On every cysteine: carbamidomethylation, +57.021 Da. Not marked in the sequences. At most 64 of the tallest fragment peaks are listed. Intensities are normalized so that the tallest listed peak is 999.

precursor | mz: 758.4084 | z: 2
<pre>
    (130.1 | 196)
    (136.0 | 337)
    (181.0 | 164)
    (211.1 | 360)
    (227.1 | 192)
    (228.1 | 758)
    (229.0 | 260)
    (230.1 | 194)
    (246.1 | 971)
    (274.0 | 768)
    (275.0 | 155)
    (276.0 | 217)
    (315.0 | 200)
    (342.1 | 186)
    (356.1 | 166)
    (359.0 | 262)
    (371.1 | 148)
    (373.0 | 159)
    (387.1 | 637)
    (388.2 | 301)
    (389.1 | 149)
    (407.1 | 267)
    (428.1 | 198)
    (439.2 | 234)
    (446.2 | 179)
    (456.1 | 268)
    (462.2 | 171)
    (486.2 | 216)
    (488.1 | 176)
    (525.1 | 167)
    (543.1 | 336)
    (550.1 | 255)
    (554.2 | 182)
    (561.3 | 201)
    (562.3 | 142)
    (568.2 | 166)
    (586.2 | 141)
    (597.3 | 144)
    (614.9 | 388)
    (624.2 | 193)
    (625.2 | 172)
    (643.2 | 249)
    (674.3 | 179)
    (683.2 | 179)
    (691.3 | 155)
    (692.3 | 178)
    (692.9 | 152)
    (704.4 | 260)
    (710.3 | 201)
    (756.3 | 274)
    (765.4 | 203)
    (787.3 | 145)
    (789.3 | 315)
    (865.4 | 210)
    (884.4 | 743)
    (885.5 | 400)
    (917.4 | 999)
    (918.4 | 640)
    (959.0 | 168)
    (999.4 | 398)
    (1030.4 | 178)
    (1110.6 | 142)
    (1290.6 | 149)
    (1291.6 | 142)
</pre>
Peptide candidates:
#1 CLIVIPETQSVEK: 99%
Modifications: only the fixed ones; Molecular formula: C66H114N16O22S; Mass error: +0.5 ppm; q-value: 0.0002; Protein match: cysteine synthase (Tery_4742, Q10VM5); Protein positions: 90-102; Precursor neutral mass: 1514.802 Da; Order not fixed by the main ion series: C1-L2, P6-E7, T8-Q9, S10-V11, E12-K13
Fragment matches: a2 246.1 | b2 274.0 | y2 276.0 | a3 359.0 | b3 387.1 | y4 462.2 | b4 486.2 | y6-NH3 674.3 | y6 691.3 | y8 917.4 | y8 iso1 918.4 | y9 1030.4

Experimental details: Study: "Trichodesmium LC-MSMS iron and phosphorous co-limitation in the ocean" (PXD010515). Source organism: Trichodesmium erythraeum IMS101. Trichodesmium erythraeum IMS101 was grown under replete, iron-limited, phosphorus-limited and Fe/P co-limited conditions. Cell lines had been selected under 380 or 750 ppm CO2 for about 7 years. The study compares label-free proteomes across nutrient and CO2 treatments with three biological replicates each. Sample details: strain: IMS101. The digest was prepared with trypsin. Data acquired on Orbitrap Fusion. The fragment scans are low resolution (about ±0.5 m/z).